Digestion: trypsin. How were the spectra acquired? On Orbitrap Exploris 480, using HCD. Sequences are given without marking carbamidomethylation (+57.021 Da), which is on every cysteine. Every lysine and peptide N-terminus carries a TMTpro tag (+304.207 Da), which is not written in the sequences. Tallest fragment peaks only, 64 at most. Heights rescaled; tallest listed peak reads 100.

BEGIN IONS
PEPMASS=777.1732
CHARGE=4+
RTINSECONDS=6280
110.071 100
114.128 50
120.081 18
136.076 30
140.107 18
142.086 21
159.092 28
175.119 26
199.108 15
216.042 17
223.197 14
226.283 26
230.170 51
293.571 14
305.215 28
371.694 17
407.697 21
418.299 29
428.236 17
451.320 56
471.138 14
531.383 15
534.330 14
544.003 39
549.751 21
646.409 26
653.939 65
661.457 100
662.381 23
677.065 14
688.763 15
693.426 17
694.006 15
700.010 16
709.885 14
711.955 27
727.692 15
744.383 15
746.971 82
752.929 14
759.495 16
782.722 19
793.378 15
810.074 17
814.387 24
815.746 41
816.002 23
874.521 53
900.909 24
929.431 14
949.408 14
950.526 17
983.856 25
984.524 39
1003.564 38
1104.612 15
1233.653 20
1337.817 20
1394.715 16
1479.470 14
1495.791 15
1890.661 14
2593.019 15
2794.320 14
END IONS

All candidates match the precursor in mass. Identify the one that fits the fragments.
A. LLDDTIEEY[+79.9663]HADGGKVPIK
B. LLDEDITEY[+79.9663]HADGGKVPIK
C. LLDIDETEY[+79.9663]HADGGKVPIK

C.

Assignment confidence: 99%
Fragment annotation:
| m/z | ion |
|---|---|
| 110.071 | imm(H) |
| 136.076 | imm(Y) |
| 216.042 | imm(Y(ph)) |
| 305.215 | tag ion |
| 418.299 | b1 |
| 451.320 | y1 |
| 531.383 | b2 |
| 544.003 | y10^3 |
| 646.409 | b3 |
| 653.939 | y7^2 |
| 661.457 | y3 |
| 662.381 | internal-DGGK |
| 746.971 | y9^2 |
| 759.495 | b4 |
| 782.722 | b15^3 |
| 815.746 | b16^3 |
| 874.521 | b5 |
| 1003.564 | b6 |
| 1104.612 | b7 |
| 1233.653 | b8 |